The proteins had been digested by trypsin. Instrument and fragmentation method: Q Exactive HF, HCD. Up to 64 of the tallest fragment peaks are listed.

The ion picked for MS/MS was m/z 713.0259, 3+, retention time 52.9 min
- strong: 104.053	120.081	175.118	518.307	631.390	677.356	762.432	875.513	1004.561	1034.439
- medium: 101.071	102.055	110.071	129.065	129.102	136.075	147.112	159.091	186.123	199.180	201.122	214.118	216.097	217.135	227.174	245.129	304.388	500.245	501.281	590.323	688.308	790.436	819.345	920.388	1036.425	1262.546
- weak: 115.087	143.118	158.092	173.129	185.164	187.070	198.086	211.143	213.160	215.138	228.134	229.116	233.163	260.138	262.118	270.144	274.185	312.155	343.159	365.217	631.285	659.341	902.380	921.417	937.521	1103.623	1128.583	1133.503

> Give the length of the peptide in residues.
Number of residues: 18.

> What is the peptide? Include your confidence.
VREDMGMTNVELMIPFVR
Reliability: confident, 99%

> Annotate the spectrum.
y1 (175.118); y2 (274.185); y4 (518.307); y5 (631.390); y6 (762.432); y7 (875.513); y8 (1004.561); y9 (1103.623); b4 (500.245); b5 (631.285); b6 (688.308); b7 (819.345); b8 (920.388); b9 (1034.439); b10 (1133.503); b11 (1262.546); y1-NH3 (158.092); y4-NH3 (501.281); b2-NH3++ (120.081); b8-H2O (902.380); int. NV-CO (186.123); int. TN-H2O (198.086); int. VE-CO (201.122); int. IP (211.143); int. NV (214.118); int. TN (216.097); int. LM-CO (217.135); int. VE (229.116); int. LM (245.129); int. NVE (343.159); imm E (102.055); imm M (104.053)